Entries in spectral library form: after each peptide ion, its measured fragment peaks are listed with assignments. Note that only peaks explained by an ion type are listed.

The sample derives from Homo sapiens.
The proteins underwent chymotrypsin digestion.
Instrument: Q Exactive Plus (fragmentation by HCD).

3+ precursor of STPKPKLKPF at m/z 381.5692
729.464 <1000> <y6>;
477.810 <796> <y8^2>;
161.092 <756> <a2>;
263.139 <517> <y2>;
120.081 <507> <imm F>;
467.334 <464> <int KPKL>;
189.087 <448> <b2>;
166.086 <328> <y1>;
339.239 <291> <int PKL>;
365.237 <272> <y6^2>;
318.875 <226> <y8^3>;
391.235 <119> <y3>;
429.283 <111> <y7^2>
P(correct): 99%